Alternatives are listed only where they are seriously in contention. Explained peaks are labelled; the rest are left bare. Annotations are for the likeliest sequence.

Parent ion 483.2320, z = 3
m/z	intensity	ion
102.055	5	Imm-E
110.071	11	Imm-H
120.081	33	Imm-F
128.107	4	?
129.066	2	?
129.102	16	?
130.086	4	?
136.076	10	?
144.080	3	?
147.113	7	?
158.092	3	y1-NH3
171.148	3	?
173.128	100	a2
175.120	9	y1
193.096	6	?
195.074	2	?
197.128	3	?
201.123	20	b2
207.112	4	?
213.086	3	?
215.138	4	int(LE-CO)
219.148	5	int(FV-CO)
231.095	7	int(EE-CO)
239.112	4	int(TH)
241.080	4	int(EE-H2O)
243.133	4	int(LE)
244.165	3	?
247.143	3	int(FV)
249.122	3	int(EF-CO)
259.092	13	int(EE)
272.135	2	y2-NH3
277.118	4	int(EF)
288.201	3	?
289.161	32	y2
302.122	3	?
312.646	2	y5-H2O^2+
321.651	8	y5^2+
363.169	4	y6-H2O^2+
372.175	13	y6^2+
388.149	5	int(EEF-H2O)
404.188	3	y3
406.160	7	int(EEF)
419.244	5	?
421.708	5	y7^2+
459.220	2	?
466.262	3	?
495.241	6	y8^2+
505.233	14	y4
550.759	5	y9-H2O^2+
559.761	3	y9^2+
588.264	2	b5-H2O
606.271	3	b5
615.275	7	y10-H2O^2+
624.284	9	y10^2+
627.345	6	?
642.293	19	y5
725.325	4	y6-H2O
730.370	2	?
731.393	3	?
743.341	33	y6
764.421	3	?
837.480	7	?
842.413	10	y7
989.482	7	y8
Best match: SLEEFVTHTDNR
Certainty: very high, 99%
PTMs: none
Monoisotopic mass: 1446.6739 Da
Precursor error: +0.2 ppm
Matched intensity: 80%
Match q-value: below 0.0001
Observed mass: 1446.674 Da
Order not shown by the fragments: S1-L2

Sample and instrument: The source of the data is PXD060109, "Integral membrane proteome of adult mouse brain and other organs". The biological material was derived from Mus musculus. Sample details: genotype: wild type; material: spleen; extract: integral membrane fraction (carbonate-extracted); time: adult. Proteins were digested with trypsin.